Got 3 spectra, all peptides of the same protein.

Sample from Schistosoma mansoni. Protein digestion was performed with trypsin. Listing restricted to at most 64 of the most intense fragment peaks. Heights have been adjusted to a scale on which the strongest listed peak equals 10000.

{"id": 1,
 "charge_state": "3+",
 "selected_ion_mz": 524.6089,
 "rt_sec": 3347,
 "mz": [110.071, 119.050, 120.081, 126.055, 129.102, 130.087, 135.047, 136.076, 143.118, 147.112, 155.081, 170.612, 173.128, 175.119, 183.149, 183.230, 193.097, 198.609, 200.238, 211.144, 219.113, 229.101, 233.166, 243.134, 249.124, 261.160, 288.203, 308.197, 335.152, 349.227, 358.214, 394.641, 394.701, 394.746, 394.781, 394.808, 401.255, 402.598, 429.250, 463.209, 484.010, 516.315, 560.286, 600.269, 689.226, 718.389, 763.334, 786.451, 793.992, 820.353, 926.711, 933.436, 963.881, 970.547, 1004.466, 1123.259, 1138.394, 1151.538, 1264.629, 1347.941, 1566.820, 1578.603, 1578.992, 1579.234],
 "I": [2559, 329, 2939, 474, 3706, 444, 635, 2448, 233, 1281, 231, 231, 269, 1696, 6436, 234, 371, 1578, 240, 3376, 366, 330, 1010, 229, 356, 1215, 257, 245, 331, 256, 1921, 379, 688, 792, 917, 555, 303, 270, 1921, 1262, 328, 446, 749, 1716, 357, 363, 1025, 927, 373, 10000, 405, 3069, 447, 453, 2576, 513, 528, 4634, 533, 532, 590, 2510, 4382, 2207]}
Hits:
1) LPPLFAIGYHQC(cam)R	99%
Peak assignments:
- imm(H), 110.071
- imm(F), 120.081
- imm(Y), 136.076
- y1, 175.119
- a2, 183.149
- b2, 211.144
- internal-FA, 219.113
- internal-LF-CO, 233.166
- internal-LF, 261.160
- b3, 308.197
- y2, 335.152
- internal-PLF, 358.214
- internal-PLFA, 429.250
- y3, 463.209
- y4, 600.269
- y5, 763.334
- y6, 820.353
- y7, 933.436
- y8, 1004.466
- y9, 1151.538
- y10, 1264.629

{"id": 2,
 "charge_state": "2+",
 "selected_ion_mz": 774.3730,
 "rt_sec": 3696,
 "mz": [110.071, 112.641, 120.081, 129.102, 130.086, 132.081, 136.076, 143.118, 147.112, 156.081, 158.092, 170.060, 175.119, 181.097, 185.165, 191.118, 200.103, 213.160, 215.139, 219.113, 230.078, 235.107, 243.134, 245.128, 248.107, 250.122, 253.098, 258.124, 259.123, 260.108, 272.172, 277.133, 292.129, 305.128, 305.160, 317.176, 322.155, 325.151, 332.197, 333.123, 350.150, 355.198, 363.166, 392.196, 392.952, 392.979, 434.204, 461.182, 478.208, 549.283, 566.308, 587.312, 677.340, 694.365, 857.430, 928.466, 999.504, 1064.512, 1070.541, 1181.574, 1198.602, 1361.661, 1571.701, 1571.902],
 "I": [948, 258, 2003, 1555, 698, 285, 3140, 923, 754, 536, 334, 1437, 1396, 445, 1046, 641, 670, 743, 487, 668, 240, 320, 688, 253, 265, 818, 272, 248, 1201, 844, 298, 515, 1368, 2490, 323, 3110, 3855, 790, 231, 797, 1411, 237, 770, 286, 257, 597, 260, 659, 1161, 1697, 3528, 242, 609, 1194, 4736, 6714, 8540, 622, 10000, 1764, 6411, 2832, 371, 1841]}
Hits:
1) WYQAAAYQPFFR	99%
Peak assignments:
- imm(F), 120.081
- imm(Y), 136.076
- y1-NH3, 158.092
- y1, 175.119
- internal-QA, 200.103
- internal-AY, 235.107
- internal-PF, 245.128
- internal-YQ, 292.129
- y2-NH3, 305.160
- a2, 322.155
- b2, 350.150
- internal-YQA, 363.166
- internal-PFF, 392.196
- internal-YQAA, 434.204
- b3-NH3, 461.182
- b3, 478.208
- y4-NH3, 549.283
- y4, 566.308
- y5-NH3, 677.340
- y5, 694.365
- y6, 857.430
- y7, 928.466
- y8, 999.504
- y9, 1070.541
- y10-NH3, 1181.574
- y10, 1198.602
- y11, 1361.661

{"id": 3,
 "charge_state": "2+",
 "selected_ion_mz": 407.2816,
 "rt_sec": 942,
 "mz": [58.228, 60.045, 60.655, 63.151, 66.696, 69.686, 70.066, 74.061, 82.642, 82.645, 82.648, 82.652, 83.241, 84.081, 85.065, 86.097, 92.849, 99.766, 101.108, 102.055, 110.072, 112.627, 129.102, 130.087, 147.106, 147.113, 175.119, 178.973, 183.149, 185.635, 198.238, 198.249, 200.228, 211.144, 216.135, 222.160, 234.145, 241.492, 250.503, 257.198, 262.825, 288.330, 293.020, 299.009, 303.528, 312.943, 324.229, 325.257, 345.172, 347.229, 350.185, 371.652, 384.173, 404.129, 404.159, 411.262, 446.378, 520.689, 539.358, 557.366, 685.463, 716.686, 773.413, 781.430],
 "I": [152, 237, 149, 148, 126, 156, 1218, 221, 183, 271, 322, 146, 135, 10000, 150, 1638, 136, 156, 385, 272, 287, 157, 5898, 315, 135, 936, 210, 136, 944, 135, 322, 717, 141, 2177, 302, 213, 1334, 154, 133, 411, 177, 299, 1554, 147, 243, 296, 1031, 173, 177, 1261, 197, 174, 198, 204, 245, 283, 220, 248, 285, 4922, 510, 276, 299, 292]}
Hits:
1) KKPIISK	99%
Peak assignments:
- imm(S), 60.045
- imm(P), 70.066
- imm(K-NH3), 84.081
- imm(L/I), 86.097
- a1, 101.108
- y1-H2O, 129.102
- y1-NH3, 130.087
- y1, 147.113
- y2-H2O, 216.135
- y2, 234.145
- b2, 257.198
- internal-PII, 324.229
- y3, 347.229
- internal-PIIS, 411.262
- y5-H2O, 539.358
- y5, 557.366
- y6, 685.463

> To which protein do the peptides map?
Glucosidase II subunit alpha (G4M039).

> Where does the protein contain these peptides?
KKPIISK (170-176), LPPLFAIGYHQCR (401-413), WYQAAAYQPFFR (675-686).

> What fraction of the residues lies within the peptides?
3% of the protein: 32 of 991 residues.